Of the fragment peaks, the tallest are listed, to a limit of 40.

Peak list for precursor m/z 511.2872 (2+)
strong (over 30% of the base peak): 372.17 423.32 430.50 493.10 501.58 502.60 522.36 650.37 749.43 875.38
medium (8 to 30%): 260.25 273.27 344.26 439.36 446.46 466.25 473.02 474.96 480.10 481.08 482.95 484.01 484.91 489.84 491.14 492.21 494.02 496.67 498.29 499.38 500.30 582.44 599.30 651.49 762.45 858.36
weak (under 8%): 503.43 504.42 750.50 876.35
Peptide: SGQVQVYIK
Reliability: 0.99
Alternative assignments: none found
Mods: none
Molecular formula: C46H76N12O14
Calculated mass: 1020.5604 Da
Precursor error: -0.5 ppm
Bond coverage: 7 of 8
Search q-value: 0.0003
Observed mass: 1020.560 Da
Stretches of unproven order: S1-G2
Labelled peaks:
749.43,y6
650.37,y5
875.38,b8
372.17,b4
423.32,y3
522.36,y4
439.36,y7^2
762.45,b7
273.27,b3
599.30,b6
260.25,y2
500.30,b5
651.49,y5 13C
344.26,a4
750.50,y6 13C
876.35,b8 13C
504.42,y4-H2O

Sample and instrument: Cleaved with trypsin. The fragment scans are low resolution (about ±0.5 m/z).